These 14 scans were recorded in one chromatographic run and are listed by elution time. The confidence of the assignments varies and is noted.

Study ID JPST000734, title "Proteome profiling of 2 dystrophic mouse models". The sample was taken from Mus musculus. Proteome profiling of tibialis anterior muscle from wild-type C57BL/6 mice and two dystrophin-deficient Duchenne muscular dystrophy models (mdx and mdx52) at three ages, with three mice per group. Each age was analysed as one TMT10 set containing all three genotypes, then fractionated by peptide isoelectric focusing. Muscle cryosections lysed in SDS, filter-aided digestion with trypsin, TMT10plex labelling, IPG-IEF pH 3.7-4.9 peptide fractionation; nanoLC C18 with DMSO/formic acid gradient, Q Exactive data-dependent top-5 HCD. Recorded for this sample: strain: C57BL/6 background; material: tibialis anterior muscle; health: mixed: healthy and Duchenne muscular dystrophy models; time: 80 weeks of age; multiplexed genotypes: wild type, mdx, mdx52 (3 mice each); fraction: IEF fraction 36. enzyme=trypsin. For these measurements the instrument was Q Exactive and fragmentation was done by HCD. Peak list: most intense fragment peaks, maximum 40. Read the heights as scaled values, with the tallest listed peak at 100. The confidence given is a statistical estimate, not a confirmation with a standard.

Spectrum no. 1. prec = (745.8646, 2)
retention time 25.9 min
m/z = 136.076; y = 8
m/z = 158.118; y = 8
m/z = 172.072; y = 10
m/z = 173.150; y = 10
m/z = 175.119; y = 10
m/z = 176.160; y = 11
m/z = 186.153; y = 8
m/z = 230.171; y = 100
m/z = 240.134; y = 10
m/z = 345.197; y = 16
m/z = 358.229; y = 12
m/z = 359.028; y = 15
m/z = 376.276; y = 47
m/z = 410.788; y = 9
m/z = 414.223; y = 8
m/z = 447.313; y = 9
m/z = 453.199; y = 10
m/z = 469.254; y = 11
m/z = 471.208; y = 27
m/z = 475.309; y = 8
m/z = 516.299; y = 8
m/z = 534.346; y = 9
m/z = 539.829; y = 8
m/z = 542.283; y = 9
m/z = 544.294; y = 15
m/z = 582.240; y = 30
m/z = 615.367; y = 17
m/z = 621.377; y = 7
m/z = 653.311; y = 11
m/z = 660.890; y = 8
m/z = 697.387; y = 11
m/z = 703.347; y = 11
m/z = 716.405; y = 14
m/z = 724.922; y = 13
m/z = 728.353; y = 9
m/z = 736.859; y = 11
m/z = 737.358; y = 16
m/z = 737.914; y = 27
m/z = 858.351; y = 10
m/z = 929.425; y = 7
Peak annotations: {"230.171": "intact tag", "358.229": "b1", "376.276": "y1", "582.240": "b3", "615.367": "y3-H2O", "736.859": "precursor-H2O²⁺", "737.358": "precursor-NH3²⁺", "858.351": "b5"}
First choice: [TMT6plex]-QGEEFEQK[TMT6plex] with a calcium ion in place of two protons (+37.947 Da) (unlocalised) [0.90]

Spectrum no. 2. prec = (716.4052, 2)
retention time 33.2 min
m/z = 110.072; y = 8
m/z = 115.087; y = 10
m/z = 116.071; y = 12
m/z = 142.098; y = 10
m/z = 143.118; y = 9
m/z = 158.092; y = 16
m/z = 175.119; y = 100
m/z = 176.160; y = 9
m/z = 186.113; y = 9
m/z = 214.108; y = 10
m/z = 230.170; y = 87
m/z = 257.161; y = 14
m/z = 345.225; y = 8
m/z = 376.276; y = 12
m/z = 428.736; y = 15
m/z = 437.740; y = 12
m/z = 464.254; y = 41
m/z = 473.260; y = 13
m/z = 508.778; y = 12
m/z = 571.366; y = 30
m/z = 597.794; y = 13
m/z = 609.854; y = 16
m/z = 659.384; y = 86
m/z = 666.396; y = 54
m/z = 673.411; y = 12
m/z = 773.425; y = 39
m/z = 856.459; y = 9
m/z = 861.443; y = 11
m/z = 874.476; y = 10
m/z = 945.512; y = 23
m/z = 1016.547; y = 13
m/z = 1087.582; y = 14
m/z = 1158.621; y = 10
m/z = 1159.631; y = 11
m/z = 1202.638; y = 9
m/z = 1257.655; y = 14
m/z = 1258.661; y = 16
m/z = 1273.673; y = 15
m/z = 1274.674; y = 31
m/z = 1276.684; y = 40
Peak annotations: {"158.092": "y1-NH3", "175.119": "y1", "230.170": "intact tag", "257.161": "y2-NH3", "345.225": "y3", "428.736": "b5-H2O²⁺", "437.740": "b5²⁺", "464.254": "b6-H2O²⁺", "473.260": "b6²⁺", "508.778": "b7²⁺", "571.366": "b2", "659.384": "y7", "773.425": "b4", "856.459": "b5-H2O", "861.443": "y9", "874.476": "b5", "945.512": "b6", "1016.547": "b7", "1087.582": "b8", "1158.621": "b9", "1159.631": "b9 M+1"}
First choice: [TMT6plex]-LK[Succinyl]SDTAAAAVR [0.90]
Matched intensity: 65%
Backbone bonds with an ion: 8 of 10

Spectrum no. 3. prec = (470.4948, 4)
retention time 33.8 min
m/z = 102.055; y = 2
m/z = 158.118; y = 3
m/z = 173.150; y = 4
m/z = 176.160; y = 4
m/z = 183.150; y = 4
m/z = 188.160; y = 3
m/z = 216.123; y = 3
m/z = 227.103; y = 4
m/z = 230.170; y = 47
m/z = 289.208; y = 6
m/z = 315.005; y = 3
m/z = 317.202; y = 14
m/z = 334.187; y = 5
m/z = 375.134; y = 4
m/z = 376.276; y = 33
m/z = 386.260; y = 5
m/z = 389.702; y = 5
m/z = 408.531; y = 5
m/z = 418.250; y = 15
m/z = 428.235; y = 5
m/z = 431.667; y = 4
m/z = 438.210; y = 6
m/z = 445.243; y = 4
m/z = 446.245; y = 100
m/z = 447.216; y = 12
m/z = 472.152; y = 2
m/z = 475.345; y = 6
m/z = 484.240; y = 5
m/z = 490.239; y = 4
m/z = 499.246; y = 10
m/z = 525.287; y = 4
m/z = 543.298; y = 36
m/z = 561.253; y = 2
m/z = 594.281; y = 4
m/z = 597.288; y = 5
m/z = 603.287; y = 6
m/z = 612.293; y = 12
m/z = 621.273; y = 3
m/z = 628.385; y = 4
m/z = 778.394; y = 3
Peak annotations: {"102.055": "E immonium", "227.103": "internal-EP", "230.170": "intact tag", "289.208": "a1", "317.202": "b1", "376.276": "y1", "389.702": "y5-H2O²⁺", "418.250": "a2", "428.235": "b2-H2O", "446.245": "b2", "447.216": "y6-NH3²⁺", "475.345": "y2", "490.239": "y7-H2O²⁺", "499.246": "y7²⁺", "525.287": "b3-H2O", "543.298": "b3", "603.287": "y9-H2O²⁺", "612.293": "y9²⁺", "778.394": "y5-H2O"}
First choice: [TMT6plex]-SEPIPESNEGPVK[TMT6plex] and a calcium ion in place of two protons (+37.947 Da), position not fixed by the fragments [0.90]

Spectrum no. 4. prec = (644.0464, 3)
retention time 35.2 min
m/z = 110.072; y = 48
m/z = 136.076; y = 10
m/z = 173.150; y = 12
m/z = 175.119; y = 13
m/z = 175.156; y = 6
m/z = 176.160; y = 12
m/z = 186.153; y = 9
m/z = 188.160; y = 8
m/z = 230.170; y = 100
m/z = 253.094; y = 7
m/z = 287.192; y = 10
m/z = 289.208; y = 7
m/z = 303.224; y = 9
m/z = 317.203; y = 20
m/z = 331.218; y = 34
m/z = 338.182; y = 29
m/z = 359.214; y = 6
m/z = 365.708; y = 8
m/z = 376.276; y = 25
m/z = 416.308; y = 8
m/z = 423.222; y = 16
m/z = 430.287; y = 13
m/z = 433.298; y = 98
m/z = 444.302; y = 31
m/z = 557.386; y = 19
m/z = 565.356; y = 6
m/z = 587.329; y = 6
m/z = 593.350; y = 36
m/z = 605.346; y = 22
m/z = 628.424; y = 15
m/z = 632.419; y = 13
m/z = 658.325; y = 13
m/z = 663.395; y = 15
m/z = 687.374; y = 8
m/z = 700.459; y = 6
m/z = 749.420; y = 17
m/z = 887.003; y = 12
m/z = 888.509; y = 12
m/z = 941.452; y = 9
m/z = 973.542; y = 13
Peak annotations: {"230.170": "intact tag", "303.224": "a1", "331.218": "b1", "376.276": "y1", "416.308": "a2", "433.298": "y2", "444.302": "b2", "557.386": "b3", "605.346": "y4", "628.424": "b4", "663.395": "b9²⁺", "687.374": "y10²⁺", "749.420": "b11²⁺"}
First choice: [TMT6plex]-TLLAAGDK[TMT6plex]D[Dehydrated]GDGK[TMT6plex] [0.45]; [TMT6plex]-TLLAAGD[Dehydrated]K[TMT6plex]DGDGK[TMT6plex] [0.40]

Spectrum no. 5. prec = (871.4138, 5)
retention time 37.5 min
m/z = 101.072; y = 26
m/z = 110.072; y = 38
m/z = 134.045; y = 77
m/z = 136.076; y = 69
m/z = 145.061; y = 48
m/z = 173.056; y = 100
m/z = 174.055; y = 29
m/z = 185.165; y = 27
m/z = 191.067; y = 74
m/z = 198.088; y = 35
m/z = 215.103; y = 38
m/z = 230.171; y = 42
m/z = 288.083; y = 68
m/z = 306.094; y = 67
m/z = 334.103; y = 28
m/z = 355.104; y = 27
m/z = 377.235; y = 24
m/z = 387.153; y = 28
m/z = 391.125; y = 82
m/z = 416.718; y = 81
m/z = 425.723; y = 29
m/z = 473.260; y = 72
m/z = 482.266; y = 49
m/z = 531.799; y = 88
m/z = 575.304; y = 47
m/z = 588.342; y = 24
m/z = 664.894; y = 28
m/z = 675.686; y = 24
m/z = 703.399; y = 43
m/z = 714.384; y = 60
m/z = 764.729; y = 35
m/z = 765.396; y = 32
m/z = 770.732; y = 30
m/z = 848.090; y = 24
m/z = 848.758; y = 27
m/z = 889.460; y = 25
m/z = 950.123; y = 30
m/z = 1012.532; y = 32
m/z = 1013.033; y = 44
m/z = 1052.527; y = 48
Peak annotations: {"101.072": "Q immonium", "110.072": "H immonium", "134.045": "y1", "136.076": "Y immonium", "173.056": "y2-H2O", "191.067": "y2", "215.103": "internal-DV", "230.171": "intact tag", "288.083": "y3-H2O", "306.094": "y3", "387.153": "y4-H2O", "416.718": "b6-H2O²⁺", "425.723": "b6²⁺", "473.260": "b7-H2O²⁺", "482.266": "b7²⁺", "531.799": "b8²⁺", "588.342": "b9²⁺", "714.384": "b11²⁺", "770.732": "b19³⁺", "950.123": "b23³⁺", "1012.532": "b16²⁺", "1013.033": "b16²⁺ M+1"}
First choice: [TMT6plex]-HGTTHSLVIHDVRPEDQGTYSC[Carbamidomethyl]QAGQDSADTQLLVDGD at M+1 [0.85]
Matched intensity: 65%
Backbone bonds with an ion: 11 of 37

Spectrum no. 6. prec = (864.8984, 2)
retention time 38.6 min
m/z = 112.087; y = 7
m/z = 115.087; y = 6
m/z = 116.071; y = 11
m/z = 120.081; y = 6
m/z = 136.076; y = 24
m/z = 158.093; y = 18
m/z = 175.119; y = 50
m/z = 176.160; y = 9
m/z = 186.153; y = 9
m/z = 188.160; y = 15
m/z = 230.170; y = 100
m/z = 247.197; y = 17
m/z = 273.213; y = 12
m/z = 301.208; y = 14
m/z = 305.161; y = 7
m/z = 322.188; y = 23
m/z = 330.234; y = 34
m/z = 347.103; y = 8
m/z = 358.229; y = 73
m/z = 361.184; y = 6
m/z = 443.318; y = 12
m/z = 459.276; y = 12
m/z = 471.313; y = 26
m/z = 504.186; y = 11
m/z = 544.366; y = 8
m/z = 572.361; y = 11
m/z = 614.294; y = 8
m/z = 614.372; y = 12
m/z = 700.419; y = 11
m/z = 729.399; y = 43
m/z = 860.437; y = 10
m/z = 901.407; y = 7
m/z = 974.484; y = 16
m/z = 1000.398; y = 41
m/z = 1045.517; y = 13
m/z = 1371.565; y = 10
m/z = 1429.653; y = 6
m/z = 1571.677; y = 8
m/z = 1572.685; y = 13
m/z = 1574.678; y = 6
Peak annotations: {"112.087": "R-NH3 immonium", "136.076": "Y immonium", "158.093": "y1-NH3", "175.119": "y1", "230.170": "intact tag", "330.234": "a1", "347.103": "internal-C[Carbamidomethyl]GE", "358.229": "b1", "361.184": "y3", "443.318": "a2", "471.313": "b2", "504.186": "y4-NH3", "614.372": "b3", "729.399": "b4", "860.437": "b5", "974.484": "b6", "1000.398": "y8", "1045.517": "b7", "1371.565": "y11"}
First choice: [TMT6plex]-QLE[Methyl]DMNAYC[Carbamidomethyl]GER [0.90]
Matched intensity: 70%
Backbone bonds with an ion: 9 of 11

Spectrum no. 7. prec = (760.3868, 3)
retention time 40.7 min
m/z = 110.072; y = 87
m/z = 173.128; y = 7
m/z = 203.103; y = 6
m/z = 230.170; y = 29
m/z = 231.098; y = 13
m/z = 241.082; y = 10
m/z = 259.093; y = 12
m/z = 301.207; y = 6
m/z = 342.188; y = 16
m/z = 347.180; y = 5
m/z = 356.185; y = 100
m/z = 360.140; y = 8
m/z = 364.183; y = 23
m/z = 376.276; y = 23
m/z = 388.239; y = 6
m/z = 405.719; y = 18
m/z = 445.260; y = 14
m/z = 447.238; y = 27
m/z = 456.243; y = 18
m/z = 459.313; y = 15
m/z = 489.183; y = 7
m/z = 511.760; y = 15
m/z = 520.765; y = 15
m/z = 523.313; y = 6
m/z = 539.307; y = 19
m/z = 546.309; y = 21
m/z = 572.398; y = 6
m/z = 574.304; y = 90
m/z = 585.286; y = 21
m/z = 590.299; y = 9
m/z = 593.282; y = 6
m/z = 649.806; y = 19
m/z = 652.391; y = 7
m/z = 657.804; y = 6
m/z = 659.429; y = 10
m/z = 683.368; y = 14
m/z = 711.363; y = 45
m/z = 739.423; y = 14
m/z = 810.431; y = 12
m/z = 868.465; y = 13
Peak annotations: {"110.072": "H immonium", "203.103": "internal-TE-CO", "230.170": "intact tag", "231.098": "internal-TE", "241.082": "internal-EE-H2O", "259.093": "internal-EE", "301.207": "b1", "347.180": "b5-H2O²⁺", "356.185": "b5²⁺", "360.140": "internal-TEE", "376.276": "y1", "388.239": "b2", "405.719": "b6²⁺", "445.260": "b3", "447.238": "b7-H2O²⁺", "456.243": "b7²⁺", "489.183": "internal-TEEE", "511.760": "b8-H2O²⁺", "520.765": "b8²⁺", "539.307": "y2", "546.309": "a4", "574.304": "b4", "585.286": "b9²⁺", "649.806": "b10²⁺", "652.391": "y3", "683.368": "a5", "711.363": "b5", "739.423": "y4", "810.431": "b6", "868.465": "y5"}
First choice: [TMT6plex]-ASGEHVTEEEIESLM[Dioxidation]K[TMT6plex] [0.90]
Matched intensity: 87%
Backbone bonds with an ion: 15 of 15

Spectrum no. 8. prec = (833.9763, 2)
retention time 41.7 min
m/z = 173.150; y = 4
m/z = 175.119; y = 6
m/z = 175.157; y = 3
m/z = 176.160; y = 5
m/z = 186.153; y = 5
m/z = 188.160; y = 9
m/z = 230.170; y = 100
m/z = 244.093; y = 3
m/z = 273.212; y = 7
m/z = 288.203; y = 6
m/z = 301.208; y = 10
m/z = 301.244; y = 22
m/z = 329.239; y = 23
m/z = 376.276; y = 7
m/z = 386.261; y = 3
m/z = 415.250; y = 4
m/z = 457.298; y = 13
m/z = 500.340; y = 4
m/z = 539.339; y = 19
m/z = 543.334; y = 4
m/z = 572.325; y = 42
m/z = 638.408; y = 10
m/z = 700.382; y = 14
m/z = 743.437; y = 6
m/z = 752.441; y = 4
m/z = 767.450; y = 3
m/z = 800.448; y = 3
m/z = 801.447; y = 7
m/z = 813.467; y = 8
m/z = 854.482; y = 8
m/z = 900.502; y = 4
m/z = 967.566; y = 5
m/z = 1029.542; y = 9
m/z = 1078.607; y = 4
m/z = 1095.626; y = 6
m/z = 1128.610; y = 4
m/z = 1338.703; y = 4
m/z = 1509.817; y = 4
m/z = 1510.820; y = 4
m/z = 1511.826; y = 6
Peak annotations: {"230.170": "intact tag", "244.093": "internal-QD", "301.244": "a1", "329.239": "b1", "457.298": "b2", "539.339": "y2", "572.325": "b3", "638.408": "y3", "700.382": "b4", "743.437": "b9²⁺", "767.450": "y4", "813.467": "b5", "854.482": "y5", "900.502": "b6", "967.566": "y6", "1029.542": "b7", "1078.607": "y7-NH3", "1095.626": "y7", "1128.610": "b8", "1338.703": "y9"}
First choice: [TMT6plex]-VQDQLSEVK[TMT6plex]Y [0.99]
Matched intensity: 75%
Backbone bonds with an ion: 9 of 9

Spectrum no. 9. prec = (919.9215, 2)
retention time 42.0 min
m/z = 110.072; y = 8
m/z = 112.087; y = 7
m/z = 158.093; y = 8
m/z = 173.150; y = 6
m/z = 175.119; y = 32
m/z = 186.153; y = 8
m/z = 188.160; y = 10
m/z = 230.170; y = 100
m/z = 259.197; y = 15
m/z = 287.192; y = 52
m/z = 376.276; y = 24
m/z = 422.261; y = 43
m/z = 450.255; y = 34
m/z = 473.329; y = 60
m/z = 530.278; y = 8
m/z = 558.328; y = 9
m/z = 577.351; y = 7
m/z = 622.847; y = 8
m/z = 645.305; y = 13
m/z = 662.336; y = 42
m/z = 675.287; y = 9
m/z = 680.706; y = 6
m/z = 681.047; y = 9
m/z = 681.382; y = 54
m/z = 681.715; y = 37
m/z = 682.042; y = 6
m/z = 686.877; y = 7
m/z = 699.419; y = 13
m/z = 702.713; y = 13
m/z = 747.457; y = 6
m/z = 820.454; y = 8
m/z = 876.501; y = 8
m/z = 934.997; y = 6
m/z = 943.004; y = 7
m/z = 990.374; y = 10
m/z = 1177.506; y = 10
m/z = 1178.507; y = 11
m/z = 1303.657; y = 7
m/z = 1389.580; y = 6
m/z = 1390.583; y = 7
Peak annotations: {"112.087": "R-NH3 immonium", "158.093": "y1-NH3", "175.119": "y1", "230.170": "intact tag", "259.197": "a1", "287.192": "b1", "422.261": "a2", "450.255": "b2", "662.336": "b4", "675.287": "y6", "990.374": "y8-NH3", "1177.506": "y10", "1178.507": "y10 M+1", "1389.580": "y12", "1390.583": "y12 M+1"}
First choice: [TMT6plex]-GYPDIGW[Dioxidation]NPC[Carbamidomethyl]GGER [0.40]

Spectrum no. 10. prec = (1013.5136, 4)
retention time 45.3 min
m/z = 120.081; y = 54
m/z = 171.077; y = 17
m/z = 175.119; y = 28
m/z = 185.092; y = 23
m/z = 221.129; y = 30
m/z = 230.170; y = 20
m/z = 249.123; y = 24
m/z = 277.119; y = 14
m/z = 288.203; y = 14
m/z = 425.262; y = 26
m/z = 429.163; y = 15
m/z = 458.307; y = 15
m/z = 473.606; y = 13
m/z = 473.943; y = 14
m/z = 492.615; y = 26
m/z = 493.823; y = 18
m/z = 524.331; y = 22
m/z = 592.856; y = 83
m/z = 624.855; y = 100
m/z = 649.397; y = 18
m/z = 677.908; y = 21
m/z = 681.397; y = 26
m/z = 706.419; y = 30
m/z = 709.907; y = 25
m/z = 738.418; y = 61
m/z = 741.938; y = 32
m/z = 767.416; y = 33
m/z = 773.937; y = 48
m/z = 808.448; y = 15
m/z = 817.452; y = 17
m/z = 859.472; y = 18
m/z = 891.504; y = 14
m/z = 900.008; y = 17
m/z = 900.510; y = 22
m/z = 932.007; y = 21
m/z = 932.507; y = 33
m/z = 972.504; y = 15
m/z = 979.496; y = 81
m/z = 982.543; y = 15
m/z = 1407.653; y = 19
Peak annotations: {"120.081": "F immonium", "175.119": "y1", "185.092": "internal-SP", "221.129": "internal-TF-CO", "230.170": "intact tag", "249.123": "internal-TF", "277.119": "internal-FE", "288.203": "y2", "425.262": "y3", "429.163": "internal-PSED", "458.307": "b5²⁺", "493.823": "b6²⁺", "524.331": "y4", "624.855": "b8²⁺", "681.397": "b9²⁺", "709.907": "b10²⁺", "738.418": "b11²⁺", "767.416": "y6", "773.937": "b12²⁺", "808.448": "b13-H2O²⁺", "817.452": "b13²⁺", "932.007": "b15²⁺", "932.507": "b15²⁺ M+1", "979.496": "y8", "1407.653": "y12"}
First choice: [TMT6plex]-K[TMT6plex]GTLGAM[Oxidation]DLGGASTQITFETTSPSEDPDNEVHLR at M+2 [0.90]
Matched intensity: 69%
Backbone bonds with an ion: 16 of 33

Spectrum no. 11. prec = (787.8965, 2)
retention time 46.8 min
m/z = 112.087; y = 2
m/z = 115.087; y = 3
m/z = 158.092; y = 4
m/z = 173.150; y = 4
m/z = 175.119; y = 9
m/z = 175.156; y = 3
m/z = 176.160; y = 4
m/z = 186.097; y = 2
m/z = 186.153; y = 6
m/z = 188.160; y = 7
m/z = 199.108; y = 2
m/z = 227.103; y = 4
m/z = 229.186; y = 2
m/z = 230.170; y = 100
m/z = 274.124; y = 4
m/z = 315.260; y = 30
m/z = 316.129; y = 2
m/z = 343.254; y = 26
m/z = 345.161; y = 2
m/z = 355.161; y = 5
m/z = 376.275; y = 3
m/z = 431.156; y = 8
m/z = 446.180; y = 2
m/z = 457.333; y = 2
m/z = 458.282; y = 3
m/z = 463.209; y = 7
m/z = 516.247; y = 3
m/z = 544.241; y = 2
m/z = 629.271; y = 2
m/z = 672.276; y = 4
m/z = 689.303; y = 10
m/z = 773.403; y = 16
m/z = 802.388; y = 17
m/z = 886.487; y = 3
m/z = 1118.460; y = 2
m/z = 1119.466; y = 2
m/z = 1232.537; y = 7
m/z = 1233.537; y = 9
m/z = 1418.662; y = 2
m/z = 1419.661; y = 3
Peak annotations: {"112.087": "R-NH3 immonium", "158.092": "y1-NH3", "175.119": "y1", "199.108": "internal-PE-CO", "227.103": "internal-PE", "230.170": "intact tag", "315.260": "a1", "316.129": "internal-PW[Dioxidation]", "343.254": "b1", "355.161": "internal-PEQ", "431.156": "internal-PW[Dioxidation]D", "446.180": "y3-NH3", "463.209": "y3", "544.241": "internal-PW[Dioxidation]DI", "672.276": "y5-NH3", "689.303": "y5", "773.403": "b4", "802.388": "y6", "886.487": "b5", "1118.460": "y8-NH3", "1119.466": "y8-NH3 M+1", "1232.537": "y9", "1233.537": "y9 M+1"}
First choice: [TMT6plex]-LPW[Dioxidation]DIPEQC[Carbamidomethyl]R [0.85]
Matched intensity: 83%
Backbone bonds with an ion: 5 of 9

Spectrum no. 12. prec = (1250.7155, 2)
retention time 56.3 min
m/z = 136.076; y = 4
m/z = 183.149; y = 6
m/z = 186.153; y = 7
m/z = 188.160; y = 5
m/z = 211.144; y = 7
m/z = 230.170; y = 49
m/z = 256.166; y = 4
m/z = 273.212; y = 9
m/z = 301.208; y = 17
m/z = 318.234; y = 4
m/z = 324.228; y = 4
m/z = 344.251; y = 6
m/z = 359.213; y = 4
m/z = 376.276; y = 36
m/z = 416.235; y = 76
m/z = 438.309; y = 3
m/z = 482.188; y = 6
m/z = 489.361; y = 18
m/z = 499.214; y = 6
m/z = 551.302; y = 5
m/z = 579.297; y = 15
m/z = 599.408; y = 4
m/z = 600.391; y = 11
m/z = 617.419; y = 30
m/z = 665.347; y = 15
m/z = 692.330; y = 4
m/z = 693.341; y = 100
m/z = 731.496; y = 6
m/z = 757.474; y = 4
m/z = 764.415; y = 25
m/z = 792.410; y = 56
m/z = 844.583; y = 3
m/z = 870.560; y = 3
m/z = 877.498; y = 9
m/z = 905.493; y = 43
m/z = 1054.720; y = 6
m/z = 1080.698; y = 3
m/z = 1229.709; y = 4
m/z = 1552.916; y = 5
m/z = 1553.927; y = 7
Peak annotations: {"136.076": "Y immonium", "183.149": "internal-LP-CO", "211.144": "internal-LP", "230.170": "intact tag", "273.212": "a1", "301.208": "b1", "324.228": "internal-PLL", "376.276": "y1", "416.235": "b2", "489.361": "y2", "499.214": "internal-PASEN", "551.302": "a3", "579.297": "b3", "600.391": "y3-H2O", "665.347": "a4", "693.341": "b4", "757.474": "y4-NH3", "764.415": "a5", "792.410": "b5", "870.560": "y5-NH3", "877.498": "a6", "905.493": "b6", "1080.698": "y7-NH3"}
First choice: [TMT6plex]-ADYNVLPASENPLLRQ[Deamidated]LK[TMT6plex] [0.85]
Matched intensity: 83%
Backbone bonds with an ion: 8 of 17

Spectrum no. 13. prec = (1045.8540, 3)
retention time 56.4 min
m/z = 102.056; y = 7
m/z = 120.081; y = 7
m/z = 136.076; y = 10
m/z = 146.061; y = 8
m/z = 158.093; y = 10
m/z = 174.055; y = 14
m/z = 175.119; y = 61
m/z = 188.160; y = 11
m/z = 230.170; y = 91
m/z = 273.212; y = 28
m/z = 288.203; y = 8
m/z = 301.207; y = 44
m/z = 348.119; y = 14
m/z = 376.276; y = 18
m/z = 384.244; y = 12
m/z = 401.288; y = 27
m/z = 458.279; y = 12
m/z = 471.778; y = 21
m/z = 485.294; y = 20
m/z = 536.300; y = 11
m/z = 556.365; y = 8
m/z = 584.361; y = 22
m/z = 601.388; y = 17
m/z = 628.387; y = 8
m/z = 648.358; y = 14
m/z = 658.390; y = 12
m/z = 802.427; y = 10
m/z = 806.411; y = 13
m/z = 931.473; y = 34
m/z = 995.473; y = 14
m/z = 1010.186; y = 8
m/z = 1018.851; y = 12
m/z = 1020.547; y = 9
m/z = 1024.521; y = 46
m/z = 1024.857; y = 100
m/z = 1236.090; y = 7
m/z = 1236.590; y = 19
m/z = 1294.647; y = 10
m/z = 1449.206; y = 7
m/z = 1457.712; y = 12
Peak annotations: {"102.056": "E immonium", "120.081": "F immonium", "136.076": "Y immonium", "158.093": "y1-NH3", "175.119": "y1", "230.170": "intact tag", "273.212": "a1", "288.203": "y2", "301.207": "b1", "384.244": "b2-CH4SO", "401.288": "y3", "471.778": "y7²⁺", "485.294": "b3-CH4SO", "536.300": "y8²⁺", "584.361": "b4-CH4SO", "648.358": "b4", "658.390": "y5", "802.427": "b5-CH4SO", "806.411": "y12²⁺", "931.473": "b6-CH4SO", "995.473": "b6", "1024.521": "precursor-CH4SO³⁺", "1024.857": "precursor-CH4SO³⁺ M+1", "1236.090": "y19-NH3²⁺", "1236.590": "y19-NH3²⁺ M+1"}
First choice: [TMT6plex]-AM[Oxidation]TVW[Dioxidation]ELISSEYFTEEQRQELLR [0.40]

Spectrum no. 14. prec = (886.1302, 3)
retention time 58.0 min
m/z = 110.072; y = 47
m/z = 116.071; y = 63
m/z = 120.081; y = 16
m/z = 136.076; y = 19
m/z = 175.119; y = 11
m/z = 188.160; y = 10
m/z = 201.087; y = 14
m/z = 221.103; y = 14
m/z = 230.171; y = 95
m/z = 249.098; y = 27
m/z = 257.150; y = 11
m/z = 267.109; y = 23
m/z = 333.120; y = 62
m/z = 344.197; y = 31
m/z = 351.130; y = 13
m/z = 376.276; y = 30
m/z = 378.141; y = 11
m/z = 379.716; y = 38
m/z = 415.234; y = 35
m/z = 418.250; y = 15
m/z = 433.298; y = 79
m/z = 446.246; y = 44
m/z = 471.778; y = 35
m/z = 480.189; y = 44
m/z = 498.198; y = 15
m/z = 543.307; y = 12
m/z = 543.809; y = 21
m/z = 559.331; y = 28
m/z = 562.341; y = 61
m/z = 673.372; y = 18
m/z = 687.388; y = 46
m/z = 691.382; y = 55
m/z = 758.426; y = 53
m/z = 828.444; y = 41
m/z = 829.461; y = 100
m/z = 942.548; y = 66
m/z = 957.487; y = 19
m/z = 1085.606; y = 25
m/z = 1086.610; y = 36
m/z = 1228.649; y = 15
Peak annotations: {"110.072": "H immonium", "201.087": "internal-AE", "230.171": "intact tag", "249.098": "internal-EH-H2O", "257.150": "internal-LE[Methyl]", "267.109": "internal-EH", "376.276": "y1", "418.250": "a2", "433.298": "y2", "446.246": "b2", "559.331": "b3", "562.341": "y3", "673.372": "y4-H2O", "687.388": "b4", "691.382": "y4", "758.426": "b5", "828.444": "y5", "829.461": "b6", "942.548": "b7", "957.487": "y6", "1085.606": "b8"}
First choice: [TMT6plex]-SELQAALE[Methyl]E[Methyl]AEASLEHEEGK[TMT6plex] [0.45]; [TMT6plex]-SELQAALE[Methyl]EAE[Methyl]ASLEHEEGK[TMT6plex] [0.45]